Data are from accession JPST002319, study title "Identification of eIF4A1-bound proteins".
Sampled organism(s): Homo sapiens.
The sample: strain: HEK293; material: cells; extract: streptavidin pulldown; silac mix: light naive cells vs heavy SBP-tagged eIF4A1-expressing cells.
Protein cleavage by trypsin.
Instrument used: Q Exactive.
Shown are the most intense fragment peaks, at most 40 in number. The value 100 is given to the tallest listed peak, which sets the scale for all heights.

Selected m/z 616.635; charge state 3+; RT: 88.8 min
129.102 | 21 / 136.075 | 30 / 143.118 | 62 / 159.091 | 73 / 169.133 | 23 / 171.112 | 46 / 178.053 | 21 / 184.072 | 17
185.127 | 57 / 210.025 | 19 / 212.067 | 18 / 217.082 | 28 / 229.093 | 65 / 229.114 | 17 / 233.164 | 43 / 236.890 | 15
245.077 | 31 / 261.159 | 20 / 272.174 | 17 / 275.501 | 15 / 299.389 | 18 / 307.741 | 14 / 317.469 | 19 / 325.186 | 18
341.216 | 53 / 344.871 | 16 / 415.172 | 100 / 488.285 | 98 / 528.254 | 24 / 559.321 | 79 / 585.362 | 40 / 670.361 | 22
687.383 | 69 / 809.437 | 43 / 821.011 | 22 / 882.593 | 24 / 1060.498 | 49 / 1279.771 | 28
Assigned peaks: 415.17: b_3, 488.29: y_4, 559.32: y_5, 159.09: Imm-W, 687.38: y_6, 229.09: b_2, 185.13: y_1, 341.22: y_3, 1060.50: y_9, 171.11: y_3^2+, 233.16: int IF-CO, 245.08: int DE, 217.08: int DE-CO, 528.25: b_4, 261.16: int IF, 212.07: b_2-NH3
First choice: NNWIFIDEEQAFGVR(+10)
Chance of being right: 99%
Mods: a heavy SILAC label on R15
Elemental formula: C78[13C]6H120N18[15N]4O25
Theoretical neutral mass: 1846.8878 Da
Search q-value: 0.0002
Protein's organism: Homo sapiens
Precursor neutral mass: 1846.883 Da
Order taken from the database: F5-I6, D7-E9, G13-V14